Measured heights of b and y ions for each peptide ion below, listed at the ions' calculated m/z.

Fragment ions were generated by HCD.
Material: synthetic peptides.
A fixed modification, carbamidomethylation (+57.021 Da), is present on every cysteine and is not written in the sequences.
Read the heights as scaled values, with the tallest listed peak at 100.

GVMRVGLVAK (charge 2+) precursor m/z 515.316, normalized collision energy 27
1. 147.113: I = 50 [y1]
2. 218.150: I = 75 [y2]
3. 713.413: I = 50 [b7]
4. 812.481: I = 100 [b8]
5. 883.518: I = 100 [b9]

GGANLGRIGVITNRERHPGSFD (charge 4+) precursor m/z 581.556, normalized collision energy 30
1. 115.050: I = 8 [b2]
2. 134.045: I = 10 [y1]
3. 186.087: I = 15 [b3]
4. 281.113: I = 3 [y2]
5. 300.130: I = 6 [b4]
6. 313.672: I = 2 [b7++]
7. 413.214: I = 4 [b5]
8. 476.904: I = 1 [y12+++]
9. 522.219: I = 4 [y5]
10. 528.934: I = 2 [y14+++]
11. 601.335: I = 3 [b17+++]
12. 618.662: I = 3 [y16+++]
13. 626.337: I = 3 [b7]
14. 637.670: I = 100 [y17+++]
15. 658.311: I = 7 [y11++]
16. 675.364: I = 62 [y18+++]
17. 681.703: I = 4 [b20+++]
18. 713.379: I = 88 [y19+++]
19. 714.853: I = 11 [y12++]
20. 730.726: I = 7 [b21+++]
21. 737.058: I = 29 [y20+++]
22. 756.065: I = 3 [y21+++]
23. 764.387: I = 5 [y13++]
24. 792.898: I = 9 [y14++]
25. 796.442: I = 1 [b9]
26. 849.440: I = 3 [y15++]

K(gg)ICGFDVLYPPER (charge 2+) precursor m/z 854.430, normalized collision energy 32
1. 175.119: I = 8 [y1]
2. 356.229: I = 9 [b2]
3. 401.214: I = 8 [y3]
4. 498.267: I = 100 [y4]
5. 516.260: I = 7 [b3]
6. 661.330: I = 20 [y5]
7. 720.350: I = 3 [b5]
8. 774.414: I = 15 [y6]
9. 835.377: I = 2 [b6]
10. 873.483: I = 19 [y7]
11. 934.445: I = 3 [b7]
12. 988.510: I = 15 [y8]
13. 1047.529: I = 4 [b8]
14. 1135.578: I = 6 [y9]
15. 1192.600: I = 28 [y10]
16. 1210.593: I = 7 [b9]
17. 1352.630: I = 67 [y11]
18. 1465.714: I = 11 [y12]

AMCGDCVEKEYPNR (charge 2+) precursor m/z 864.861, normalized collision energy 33
1. 175.119: I = 15 [y1]
2. 203.085: I = 14 [b2]
3. 363.116: I = 15 [b3]
4. 386.215: I = 75 [y3]
5. 549.278: I = 81 [y4]
6. 597.782: I = 27 [y9++]
7. 655.296: I = 11 [y10++]
8. 678.321: I = 38 [y5]
9. 683.806: I = 24 [y11++]
10. 763.822: I = 100 [y12++]
11. 806.416: I = 38 [y6]
12. 829.342: I = 29 [y13++]
13. 935.458: I = 69 [y7]
14. 1034.526: I = 28 [y8]
15. 1180.443: I = 15 [b10]
16. 1194.557: I = 34 [y9]
17. 1366.606: I = 53 [y11]
18. 1526.636: I = 29 [y12]

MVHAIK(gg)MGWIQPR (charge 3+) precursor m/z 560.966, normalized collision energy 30
1. 175.119: I = 11 [y1]
2. 231.116: I = 8 [b2]
3. 257.161: I = 3 [y4++]
4. 272.172: I = 38 [y2]
5. 350.200: I = 2 [y5++]
6. 368.175: I = 30 [b3]
7. 397.721: I = 12 [b6++]
8. 400.230: I = 50 [y3]
9. 439.212: I = 35 [b4]
10. 444.231: I = 2 [y7++]
11. 463.241: I = 3 [b7++]
12. 491.752: I = 2 [b8++]
13. 513.314: I = 91 [y4]
14. 552.296: I = 46 [b5]
15. 565.300: I = 9 [y8++]
16. 584.791: I = 7 [b9++]
17. 621.842: I = 3 [y9++]
18. 641.333: I = 2 [b10++]
19. 657.361: I = 3 [y10++]
20. 699.394: I = 43 [y5]
21. 705.363: I = 2 [b11++]
22. 725.890: I = 23 [y11++]
23. 756.415: I = 100 [y6]
24. 775.425: I = 4 [y12++]
25. 794.434: I = 12 [b6]
26. 887.456: I = 36 [y7]
27. 925.475: I = 4 [b7]
28. 982.496: I = 4 [b8]
29. 1129.594: I = 3 [y8]
30. 1168.575: I = 2 [b9]
31. 1242.678: I = 3 [y9]
32. 1313.715: I = 2 [y10]

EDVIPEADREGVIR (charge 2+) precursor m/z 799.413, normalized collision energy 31
1. 175.119: I = 21 [y1]
2. 245.077: I = 14 [b2]
3. 344.145: I = 36 [b3]
4. 444.293: I = 7 [y4]
5. 458.254: I = 14 [y8++]
6. 571.302: I = 29 [y10++]
7. 627.844: I = 7 [y11++]
8. 677.378: I = 100 [y12++]
9. 729.437: I = 7 [y6]
10. 734.891: I = 14 [y13++]
11. 1141.596: I = 14 [y10]

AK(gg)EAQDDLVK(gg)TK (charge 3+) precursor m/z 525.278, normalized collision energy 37
1. 147.113: I = 7 [y1]
2. 248.160: I = 28 [y2]
3. 257.635: I = 4 [b4++]
4. 295.187: I = 3 [y4++]
5. 314.182: I = 17 [b2]
6. 321.664: I = 2 [b5++]
7. 379.177: I = 3 [b6++]
8. 443.225: I = 29 [b3]
9. 490.298: I = 100 [y3]
10. 514.262: I = 18 [b4]
11. 589.367: I = 80 [y4]
12. 642.321: I = 10 [b5]
13. 663.836: I = 3 [b10++]
14. 702.451: I = 19 [y5]
15. 757.348: I = 5 [b6]
16. 817.478: I = 14 [y6]
17. 872.374: I = 27 [b7]
18. 932.505: I = 11 [y7]
19. 985.458: I = 6 [b8]

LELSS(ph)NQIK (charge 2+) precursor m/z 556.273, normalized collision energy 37
1. 147.113: I = 41 [y1]
2. 243.134: I = 100 [b2]
3. 260.197: I = 19 [y2]
4. 388.255: I = 10 [y3]
5. 435.210: I = 5 [y7++]
6. 502.298: I = 27 [y4]
7. 869.413: I = 7 [y7]

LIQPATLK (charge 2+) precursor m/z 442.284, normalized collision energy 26
1. 147.113: I = 7 [y1]
2. 227.175: I = 41 [b2]
3. 260.197: I = 9 [y2]
4. 329.200: I = 3 [y6++]
5. 355.234: I = 14 [b3]
6. 361.245: I = 10 [y3]
7. 385.742: I = 4 [y7++]
8. 432.282: I = 7 [y4]
9. 529.334: I = 100 [y5]
10. 657.393: I = 64 [y6]
11. 770.477: I = 14 [y7]

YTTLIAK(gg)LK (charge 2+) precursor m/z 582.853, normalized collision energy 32
1. 147.113: I = 11 [y1]
2. 260.197: I = 10 [y2]
3. 265.118: I = 25 [b2]
4. 366.166: I = 9 [b3]
5. 479.250: I = 6 [b4]
6. 502.335: I = 29 [y3]
7. 573.372: I = 90 [y4]
8. 686.456: I = 100 [y5]
9. 799.540: I = 46 [y6]
10. 900.588: I = 88 [y7]
11. 905.509: I = 5 [b7]
12. 1001.635: I = 21 [y8]